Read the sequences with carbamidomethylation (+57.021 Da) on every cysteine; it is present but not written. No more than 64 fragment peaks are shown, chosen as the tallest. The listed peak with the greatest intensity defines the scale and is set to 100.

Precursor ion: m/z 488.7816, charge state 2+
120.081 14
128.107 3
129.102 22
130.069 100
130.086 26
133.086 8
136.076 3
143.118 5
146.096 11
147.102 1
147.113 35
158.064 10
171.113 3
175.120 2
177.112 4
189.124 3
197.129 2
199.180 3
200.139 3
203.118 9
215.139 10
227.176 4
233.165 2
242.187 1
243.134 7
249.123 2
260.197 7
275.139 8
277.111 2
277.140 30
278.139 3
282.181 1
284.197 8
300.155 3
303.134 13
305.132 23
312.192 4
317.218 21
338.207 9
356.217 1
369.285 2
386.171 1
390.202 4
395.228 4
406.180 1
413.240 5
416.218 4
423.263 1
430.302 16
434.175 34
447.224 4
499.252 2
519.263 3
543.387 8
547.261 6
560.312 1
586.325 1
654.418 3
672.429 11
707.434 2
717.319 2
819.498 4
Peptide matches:
1) (+26)-MFEILGIK: fairly high
Matched intensity: 80%
Backbone bonds with an ion: 7 of 7
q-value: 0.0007
From protein: Iron compound ABC transporter, periplasmic iron compound-binding protein, putative (TDE_0748, Q73PP9)
Precursor neutral mass: 975.549 Da
Stretches of unproven order: none
Peak annotations: immonium F (120.081), y1-H2O (129.102), a1 (130.069), y1-NH3 (130.086), internal-LG-CO (143.118), y1 (147.113), b1 (158.064), internal-LG (171.113), internal-IL-CO (199.180), internal-EI-CO (215.139), internal-IL (227.176), y2-H2O (242.187), internal-EI (243.134), y2 (260.197), a2 (277.140), internal-ILG (284.197), b2 (305.132), y3 (317.218), internal-EIL-H2O (338.207), internal-EIL (356.217), internal-FEI (390.202), a3 (406.180), internal-EILG (413.240), y4 (430.302), b3 (434.175), a4 (519.263), y5 (543.387), b4 (547.261), y6-H2O (654.418), y6 (672.429), y7 (819.498)

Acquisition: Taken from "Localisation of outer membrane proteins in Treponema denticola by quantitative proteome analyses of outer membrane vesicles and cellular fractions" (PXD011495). Sample from Treponema denticola ATCC 35405. The sample: strain: ATCC 35405. Protein digestion was performed with trypsin. Spectra were recorded on Q Exactive using HCD fragmentation.